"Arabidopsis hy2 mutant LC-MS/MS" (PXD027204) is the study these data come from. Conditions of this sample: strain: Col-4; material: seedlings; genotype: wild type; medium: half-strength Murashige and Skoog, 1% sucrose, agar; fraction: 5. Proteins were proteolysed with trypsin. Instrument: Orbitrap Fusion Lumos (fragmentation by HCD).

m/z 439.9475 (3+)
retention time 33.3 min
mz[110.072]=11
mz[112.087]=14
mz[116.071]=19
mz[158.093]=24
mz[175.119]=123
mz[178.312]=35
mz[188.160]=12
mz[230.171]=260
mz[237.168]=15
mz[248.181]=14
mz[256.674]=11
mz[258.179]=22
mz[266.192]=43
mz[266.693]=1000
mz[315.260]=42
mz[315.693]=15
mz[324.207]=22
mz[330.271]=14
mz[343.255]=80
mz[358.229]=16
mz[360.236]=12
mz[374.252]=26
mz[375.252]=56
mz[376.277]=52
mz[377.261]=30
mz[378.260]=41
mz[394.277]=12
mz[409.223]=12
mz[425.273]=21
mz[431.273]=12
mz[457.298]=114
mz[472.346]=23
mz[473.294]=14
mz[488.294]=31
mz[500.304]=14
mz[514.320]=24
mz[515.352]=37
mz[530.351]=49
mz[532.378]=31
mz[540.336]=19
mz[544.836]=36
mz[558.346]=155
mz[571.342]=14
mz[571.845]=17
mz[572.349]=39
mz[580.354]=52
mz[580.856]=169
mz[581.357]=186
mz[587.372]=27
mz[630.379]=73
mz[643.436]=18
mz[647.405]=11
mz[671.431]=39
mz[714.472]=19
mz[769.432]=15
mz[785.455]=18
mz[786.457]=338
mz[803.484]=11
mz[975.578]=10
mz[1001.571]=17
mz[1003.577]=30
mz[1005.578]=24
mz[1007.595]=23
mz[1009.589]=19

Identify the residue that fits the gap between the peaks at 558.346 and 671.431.
With a residue mass of 113.084, leucine or isoleucine (L/I) matches the gap of 113.085.

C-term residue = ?
R, arginine.

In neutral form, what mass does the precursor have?
That works out to 1316.821 Da: (m/z − 1.00728) × 3.

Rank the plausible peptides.
1. [TMT6plex]-LNTIDK[TMT6plex]R (confidence 99%)

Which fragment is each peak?
| m/z | ion |
|---|---|
| 175.119 | y1 |
| 532.378 | y2 |
| 266.693 | y2++ |
| 647.405 | y3 |
| 324.207 | y3++ |
| 431.273 | y5++ |
| 975.578 | y6 |
| 488.294 | y6++ |
| 343.255 | b1 |
| 457.298 | b2 |
| 558.346 | b3 |
| 671.431 | b4 |
| 786.457 | b5 |
| 158.093 | y1-NH3 |
| 515.352 | y2-NH3 |
| 258.179 | y2-NH3++ |
| 630.379 | y3-NH3 |
| 315.693 | y3-NH3++ |
| 540.336 | b3-H2O |
| 769.432 | b5-NH3 |
| 315.260 | a1 |
| 530.351 | a3 |
| 643.436 | a4 |
| 473.294 | int. DK[TMT6plex] |
| 112.087 | immonium R-NH3 |
| 230.171 | whole tag |

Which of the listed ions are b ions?
b1, b2, b3, b4 and b5.